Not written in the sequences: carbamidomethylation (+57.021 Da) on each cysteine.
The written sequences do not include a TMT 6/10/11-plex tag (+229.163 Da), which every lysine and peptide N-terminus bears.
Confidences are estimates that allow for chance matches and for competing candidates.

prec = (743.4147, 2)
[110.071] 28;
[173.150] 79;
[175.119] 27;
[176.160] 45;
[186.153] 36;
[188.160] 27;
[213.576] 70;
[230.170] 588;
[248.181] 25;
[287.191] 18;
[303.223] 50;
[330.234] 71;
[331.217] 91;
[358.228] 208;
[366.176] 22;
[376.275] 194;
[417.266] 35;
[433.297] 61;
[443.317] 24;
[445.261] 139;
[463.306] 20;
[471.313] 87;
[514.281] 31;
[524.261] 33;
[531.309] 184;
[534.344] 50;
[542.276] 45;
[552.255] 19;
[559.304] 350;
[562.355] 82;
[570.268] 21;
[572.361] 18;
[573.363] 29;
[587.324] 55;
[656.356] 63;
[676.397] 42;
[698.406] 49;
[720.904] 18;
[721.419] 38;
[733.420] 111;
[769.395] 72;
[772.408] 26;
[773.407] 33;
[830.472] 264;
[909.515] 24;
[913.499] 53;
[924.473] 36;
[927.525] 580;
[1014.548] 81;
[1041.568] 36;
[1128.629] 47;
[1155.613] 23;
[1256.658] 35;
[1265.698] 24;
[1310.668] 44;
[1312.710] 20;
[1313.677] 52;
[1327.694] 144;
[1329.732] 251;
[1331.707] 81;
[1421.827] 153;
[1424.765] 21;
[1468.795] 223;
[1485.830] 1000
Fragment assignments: 376.275 is y1 +K; 562.355 is y2 +W; 676.397 is y3 +N; 733.420 is y4 +G; 830.472 is y5 +P; 927.525 is y6 +P; 1041.568 is y7 +N; 1155.613 is y8 +N; 331.217 is b1 +T; 445.261 is b2 +N; 559.304 is b3 +N; 656.356 is b4 +P; 924.473 is b7 +PGN; 542.276 is b3-NH3; 303.223 is a1; 417.266 is a2; 531.309 is a3; 1485.830 is precursor; 366.176 is internal-NPPG; 552.255 is internal-PPGNW; 230.170 is intact tag
First choice: TNNPPGNWK (prob. 99%)
Elemental formula: C61[13C]8H106N16[15N]2O18
Calculated mass: 1484.8142 Da
Share of listed intensity explained: 61%
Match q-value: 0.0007

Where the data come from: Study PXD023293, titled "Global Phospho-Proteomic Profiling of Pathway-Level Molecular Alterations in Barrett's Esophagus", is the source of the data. Sample from Homo sapiens. Sample conditions: material: esophageal biopsy; multiplexed: Barrett's esophagus, paired adjacent normal and non-Barrett's control biopsies. The protease used was trypsin. Instrument used: Q Exactive HF-X. Multiply charged fragments may be listed at their singly charged m/z, since the data were charge-deconvoluted.